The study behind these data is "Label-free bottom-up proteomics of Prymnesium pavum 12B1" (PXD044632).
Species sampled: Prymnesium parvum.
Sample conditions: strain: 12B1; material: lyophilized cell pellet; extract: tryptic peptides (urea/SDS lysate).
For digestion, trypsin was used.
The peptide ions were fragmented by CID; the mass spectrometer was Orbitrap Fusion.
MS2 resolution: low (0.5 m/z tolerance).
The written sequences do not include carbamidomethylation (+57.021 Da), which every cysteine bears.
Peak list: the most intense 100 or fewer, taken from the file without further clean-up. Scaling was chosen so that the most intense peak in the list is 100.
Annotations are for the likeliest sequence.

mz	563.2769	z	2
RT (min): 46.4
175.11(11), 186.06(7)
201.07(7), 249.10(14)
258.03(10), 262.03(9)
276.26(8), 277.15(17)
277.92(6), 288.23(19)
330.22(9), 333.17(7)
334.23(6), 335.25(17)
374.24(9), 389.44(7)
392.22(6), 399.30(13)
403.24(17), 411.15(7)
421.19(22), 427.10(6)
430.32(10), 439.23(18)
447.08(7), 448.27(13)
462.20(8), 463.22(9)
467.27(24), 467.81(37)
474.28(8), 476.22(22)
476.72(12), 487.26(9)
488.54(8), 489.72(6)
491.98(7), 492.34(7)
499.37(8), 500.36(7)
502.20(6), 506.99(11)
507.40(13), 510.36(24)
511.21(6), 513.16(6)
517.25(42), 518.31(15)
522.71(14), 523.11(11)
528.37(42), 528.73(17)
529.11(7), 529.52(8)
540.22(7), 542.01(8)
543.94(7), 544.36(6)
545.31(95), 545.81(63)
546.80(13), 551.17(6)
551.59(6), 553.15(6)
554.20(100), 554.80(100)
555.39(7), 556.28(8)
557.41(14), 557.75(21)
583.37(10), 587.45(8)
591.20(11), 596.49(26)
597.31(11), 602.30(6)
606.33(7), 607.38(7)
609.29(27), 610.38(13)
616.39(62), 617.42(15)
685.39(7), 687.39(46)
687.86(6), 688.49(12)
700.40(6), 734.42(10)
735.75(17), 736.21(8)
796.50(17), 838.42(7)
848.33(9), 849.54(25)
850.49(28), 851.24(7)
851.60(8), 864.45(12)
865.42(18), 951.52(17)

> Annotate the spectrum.
b2 or y1 175.11
b3 276.26
y2 288.23
y3 403.24
a4 411.15
b4-H2O 421.19
b4 439.23
b5-H2O 492.34
y4-H2O 499.37
y4 517.25
y4 isotope 518.31
precursor-H2O++ 554.20
b6 609.29
b6 isotope 610.38
y5 616.39
y5 isotope 617.42
y6 687.39
b8 838.42
y7 850.49
y8 or b9 951.52

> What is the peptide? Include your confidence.
SSTYAVNDLR
Confidence: 99%
Next best: nothing close

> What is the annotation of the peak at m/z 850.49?
m/z 850.49 is due to y7, that is, the last 7 residues (YAVNDLR), charge 1+.

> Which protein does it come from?
Uncharacterized protein (AB1Y20_017460, A0AB34JP31), residues 161 to 170.

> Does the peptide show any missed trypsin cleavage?
None.

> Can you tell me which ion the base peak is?
mz=554.20; ion=precursor-H2O++; description=the whole peptide after loss of water